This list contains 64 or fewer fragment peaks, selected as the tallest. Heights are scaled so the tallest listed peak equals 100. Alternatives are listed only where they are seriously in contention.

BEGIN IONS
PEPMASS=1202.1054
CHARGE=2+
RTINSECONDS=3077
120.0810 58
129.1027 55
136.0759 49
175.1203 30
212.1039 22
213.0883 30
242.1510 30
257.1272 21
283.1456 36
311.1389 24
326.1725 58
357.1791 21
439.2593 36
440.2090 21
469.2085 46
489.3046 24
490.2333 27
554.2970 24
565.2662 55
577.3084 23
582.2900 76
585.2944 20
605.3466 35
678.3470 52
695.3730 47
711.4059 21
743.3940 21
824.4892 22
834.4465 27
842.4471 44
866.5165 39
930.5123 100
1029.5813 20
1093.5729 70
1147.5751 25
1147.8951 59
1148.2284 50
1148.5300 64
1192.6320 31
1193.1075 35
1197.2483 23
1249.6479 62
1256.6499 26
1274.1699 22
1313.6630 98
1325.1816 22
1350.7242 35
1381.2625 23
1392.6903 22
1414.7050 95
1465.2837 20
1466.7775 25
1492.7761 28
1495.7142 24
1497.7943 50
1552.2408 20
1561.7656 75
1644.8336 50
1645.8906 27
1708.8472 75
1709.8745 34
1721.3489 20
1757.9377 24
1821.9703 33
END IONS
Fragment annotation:
175.12  y1 +R
605.35  y5
930.51  y8 +PEV
1093.57  y9 +Y
1256.65  y10 +Y
1313.66  y11 +G
1414.71  y12 +T
1561.77  y13 +F
1708.85  y14 +F
257.13  b3 +AAN
469.21  b5 +PD
582.29  b6 +I
695.37  b7 +I
842.45  b8 +F
1147.58  b11 +FTG
866.52  y8-CH4SO
1029.58  y9-CH4SO
1757.94  y15-CH4SO
565.27  b6-NH3
678.35  b7-NH3
554.30  a6
1193.11  parent-H2O 2+
212.10  internal NP
213.09  internal PD
326.17  internal PDI
439.26  internal PDII
120.08  imm(F)
136.08  imm(Y)
Top candidate: AANPDIIFFTGYYPEVGM(ox)LLR, probability 90%
PTMs: oxidation on M18
Chemical formula: C113H167N25O31S
Calculated monoisotopic mass: 2402.1981 Da
Precursor error: -0.8 ppm
Intensity explained: 55%
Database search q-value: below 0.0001

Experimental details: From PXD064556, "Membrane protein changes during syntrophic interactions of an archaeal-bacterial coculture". Species in the dataset: Nitratidesulfovibrio vulgaris str. Hildenborough and Methanococcus maripaludis S2. Proteins were proteolysed with trypsin. Which instrument and fragmentation? Orbitrap Exploris 480 and HCD.